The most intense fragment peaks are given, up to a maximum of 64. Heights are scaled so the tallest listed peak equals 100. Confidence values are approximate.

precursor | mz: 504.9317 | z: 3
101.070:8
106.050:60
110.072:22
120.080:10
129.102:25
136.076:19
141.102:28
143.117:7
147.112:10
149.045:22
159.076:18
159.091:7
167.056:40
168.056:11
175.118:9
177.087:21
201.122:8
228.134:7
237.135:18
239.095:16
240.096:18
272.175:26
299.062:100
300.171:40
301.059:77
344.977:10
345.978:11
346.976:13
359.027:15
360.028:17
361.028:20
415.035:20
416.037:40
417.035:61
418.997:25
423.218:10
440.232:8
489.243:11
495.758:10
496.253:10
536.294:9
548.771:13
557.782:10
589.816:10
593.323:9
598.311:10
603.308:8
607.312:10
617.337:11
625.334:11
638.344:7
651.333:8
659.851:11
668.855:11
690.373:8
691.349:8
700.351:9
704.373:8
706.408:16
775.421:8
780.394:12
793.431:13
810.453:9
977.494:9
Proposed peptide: LWVHGLSKEQASAS (confidence 99%)
PTMs: none
Elemental formula: C67H105N19O21
Matched intensity: 34%
Bond coverage: 11 of 13
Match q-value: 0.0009
Protein match: Semenogelin-2 (SEMG2, Q02383)
Location: 166-179
Organism: Homo sapiens
Precursor neutral mass: 1511.773 Da
Termini: one end was not made by the enzyme
Matched peaks: [(106.050, "y1"), (300.171, "b2"), (272.175, "a2"), (110.072, "imm(H)"), (177.087, "y2"), (159.076, "y2-H2O"), (706.408, "b6"), (548.771, "y11-H2O^2"), (793.431, "b7"), (659.851, "b12-H2O^2"), (489.243, "y10^2"), (625.334, "b11^2"), (668.855, "b12^2"), (598.311, "y12-H2O^2"), (589.816, "b10^2"), (607.312, "y12^2"), (557.782, "y11^2"), (536.294, "b4"), (700.351, "y13^2"), (593.323, "b5"), (977.494, "y10"), (704.373, "b13^2"), (775.421, "b7-H2O"), (691.349, "y13-H2O^2"), (101.070, "imm(Q)"), (159.091, "imm(W)")]

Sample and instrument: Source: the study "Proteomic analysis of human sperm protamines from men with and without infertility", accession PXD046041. Organism of origin: Homo sapiens. The sample: material: sperm; extract: acid-extracted protamines, gel bands of protamine 1 and 2. The digest was prepared with trypsin. Measurements were performed with Orbitrap Fusion Lumos as the instrument.